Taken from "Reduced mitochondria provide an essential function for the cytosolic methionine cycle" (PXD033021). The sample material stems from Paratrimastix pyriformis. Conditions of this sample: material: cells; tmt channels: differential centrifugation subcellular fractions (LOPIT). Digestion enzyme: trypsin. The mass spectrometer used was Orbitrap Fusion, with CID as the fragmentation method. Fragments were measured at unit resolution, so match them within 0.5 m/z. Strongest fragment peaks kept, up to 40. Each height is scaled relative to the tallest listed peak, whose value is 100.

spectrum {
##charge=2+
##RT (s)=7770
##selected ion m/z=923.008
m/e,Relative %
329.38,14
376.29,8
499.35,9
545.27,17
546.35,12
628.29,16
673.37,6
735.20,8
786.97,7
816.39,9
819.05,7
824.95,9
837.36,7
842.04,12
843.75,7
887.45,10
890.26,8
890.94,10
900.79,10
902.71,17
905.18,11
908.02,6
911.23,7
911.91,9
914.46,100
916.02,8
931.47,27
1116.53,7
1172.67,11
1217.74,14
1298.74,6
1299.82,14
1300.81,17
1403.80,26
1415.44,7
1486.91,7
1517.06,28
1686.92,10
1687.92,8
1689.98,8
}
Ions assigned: 545.27 y4; 673.37 y6 +AG; 914.46 y9 +GAL; 1116.53 y11 +SD; 1217.74 y12 +T; 1403.80 y14 +GE; 1517.06 y15 +L; 329.38 b1 +(+229.16)-V; 499.35 b3 +LG; 628.29 b4 +E; 816.39 b6 +TS; 931.47 b7 +D; 1172.67 b10 +GAL; 1300.81 b12 +AG; 1486.91 b13 +W
Putative peptide: (+229.16)-VLGETSDGALAGWALR, probability 0.99
Theoretical neutral mass: 1843.9995 Da
Share of listed intensity explained: 58%
Bonds covered: 10 of 15
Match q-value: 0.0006
From protein: Uncharacterized protein (PAPYR_5086, A0ABQ8UNF9)
Neutral mass: 1844.001 Da
Order not shown by the fragments: G8-L10, A11-G12, A14-R16